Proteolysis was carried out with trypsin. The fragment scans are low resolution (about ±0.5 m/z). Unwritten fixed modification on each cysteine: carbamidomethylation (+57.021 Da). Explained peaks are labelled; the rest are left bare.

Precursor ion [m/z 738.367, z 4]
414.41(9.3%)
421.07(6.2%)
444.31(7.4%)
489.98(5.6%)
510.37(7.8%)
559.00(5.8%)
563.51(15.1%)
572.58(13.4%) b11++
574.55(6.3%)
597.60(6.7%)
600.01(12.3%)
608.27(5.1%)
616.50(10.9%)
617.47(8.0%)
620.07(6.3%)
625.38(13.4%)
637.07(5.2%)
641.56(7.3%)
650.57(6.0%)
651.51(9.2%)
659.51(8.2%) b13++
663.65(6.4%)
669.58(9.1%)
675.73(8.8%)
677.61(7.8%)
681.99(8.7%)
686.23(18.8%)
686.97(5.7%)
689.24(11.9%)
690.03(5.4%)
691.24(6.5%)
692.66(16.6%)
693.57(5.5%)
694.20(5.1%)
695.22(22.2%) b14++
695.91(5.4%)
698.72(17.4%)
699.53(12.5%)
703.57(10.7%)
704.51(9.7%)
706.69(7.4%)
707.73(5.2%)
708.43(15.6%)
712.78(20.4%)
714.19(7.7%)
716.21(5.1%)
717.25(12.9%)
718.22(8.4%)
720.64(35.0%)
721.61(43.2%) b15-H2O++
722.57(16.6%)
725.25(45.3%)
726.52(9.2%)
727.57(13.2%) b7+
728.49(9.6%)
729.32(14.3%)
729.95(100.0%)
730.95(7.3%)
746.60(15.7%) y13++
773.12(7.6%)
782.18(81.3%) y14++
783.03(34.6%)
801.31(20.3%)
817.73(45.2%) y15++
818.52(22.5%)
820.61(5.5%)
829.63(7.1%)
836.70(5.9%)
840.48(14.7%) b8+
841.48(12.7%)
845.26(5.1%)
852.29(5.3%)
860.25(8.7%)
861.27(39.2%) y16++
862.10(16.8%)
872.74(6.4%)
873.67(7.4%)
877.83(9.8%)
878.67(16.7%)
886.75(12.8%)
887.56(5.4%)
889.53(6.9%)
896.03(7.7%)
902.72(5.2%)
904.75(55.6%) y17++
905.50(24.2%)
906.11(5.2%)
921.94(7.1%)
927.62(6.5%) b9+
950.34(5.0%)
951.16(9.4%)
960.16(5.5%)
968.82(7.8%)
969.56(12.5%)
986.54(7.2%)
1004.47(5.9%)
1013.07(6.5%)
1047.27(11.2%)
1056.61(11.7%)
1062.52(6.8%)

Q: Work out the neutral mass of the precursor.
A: (m/z − 1.00728) × 4 = 2949.439 Da.

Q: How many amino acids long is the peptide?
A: Peptide length = 28 residues.

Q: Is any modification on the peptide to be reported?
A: No, none to report.

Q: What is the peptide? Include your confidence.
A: TSAKEPLLSSESSAADDIPDYAVVNKDK
Match probability: 99%